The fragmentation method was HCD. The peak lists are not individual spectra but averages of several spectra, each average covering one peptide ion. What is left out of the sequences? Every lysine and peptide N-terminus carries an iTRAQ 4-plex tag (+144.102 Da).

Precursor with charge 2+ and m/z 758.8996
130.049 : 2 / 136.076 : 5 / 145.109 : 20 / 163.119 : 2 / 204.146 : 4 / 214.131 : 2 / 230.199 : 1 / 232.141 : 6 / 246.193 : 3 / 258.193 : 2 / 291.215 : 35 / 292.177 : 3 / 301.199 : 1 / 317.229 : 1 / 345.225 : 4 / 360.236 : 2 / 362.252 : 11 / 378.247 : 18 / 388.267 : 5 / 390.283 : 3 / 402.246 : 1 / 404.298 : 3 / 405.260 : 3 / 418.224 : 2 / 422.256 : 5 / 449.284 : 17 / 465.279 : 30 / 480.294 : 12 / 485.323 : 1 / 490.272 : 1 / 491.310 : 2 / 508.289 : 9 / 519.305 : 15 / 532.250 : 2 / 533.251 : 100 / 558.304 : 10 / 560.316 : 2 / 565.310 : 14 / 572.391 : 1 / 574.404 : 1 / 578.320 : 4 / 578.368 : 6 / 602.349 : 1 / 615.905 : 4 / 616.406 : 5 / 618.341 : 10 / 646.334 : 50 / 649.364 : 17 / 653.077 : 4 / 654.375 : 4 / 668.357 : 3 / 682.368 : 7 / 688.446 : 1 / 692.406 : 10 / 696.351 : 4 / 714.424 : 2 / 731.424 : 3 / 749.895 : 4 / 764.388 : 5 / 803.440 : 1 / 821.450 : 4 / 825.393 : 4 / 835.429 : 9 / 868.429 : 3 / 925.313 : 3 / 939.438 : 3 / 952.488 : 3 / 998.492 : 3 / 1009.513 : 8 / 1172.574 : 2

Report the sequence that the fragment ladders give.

The precursor m/z of 758.8996 at charge 2+ translates to a neutral mass of 1515.785 Da.

y-ion ladder, read starting at the C-terminus, from H2O plus a proton (19.018):
y1 291.215: +272.197 = K(+144.10)
y2 378.247: +87.032 = S
y3 465.279: +87.032 = S
y4 578.368: +113.089 = L/I
y5 692.406: +114.038 = N
y6 821.450: +129.044 = E
y7 952.488: +131.038 = M
y8 1009.513: +57.025 = G
y9 1172.574: +163.061 = Y
How far from the last y ion to MH+? 344.22 = perhaps L/I + S, or T + V, after taking off the terminal +144.10 (order unknown)

b series | from N-terminus | start H+ (1.007):
b1 232.141: +231.134 = S with the terminal +144.10
b2 345.225: +113.084 = L/I
b3 508.289: +163.064 = Y
b4 565.310: +57.021 = G
b5 696.351: +131.041 = M
b6 825.393: +129.042 = E
b7 939.438: +114.045 = N

SLYGMENISSK, calculated mass 1515.785 Da, is the peptide that was matched. Note that the steps do not separate L from I.

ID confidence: 99%
Annotated peaks: y1 at 291.215, y3 at 465.279, whole tag at 145.109, y2 at 378.247, b4 at 565.310, a3 at 480.294, y5 at 692.406, b3 at 508.289, y8 at 1009.513, y4 at 578.368, b1 at 232.141, immonium Y at 136.076, b2 at 345.225, a1 at 204.146, y6 at 821.450, b5 at 696.351, p-H2O 2+ at 749.895, b6 at 825.393, b7 at 939.438, a5 at 668.357, y7 at 952.488, y2-H2O at 360.236, y9 at 1172.574, y6-H2O at 803.440, a2 at 317.229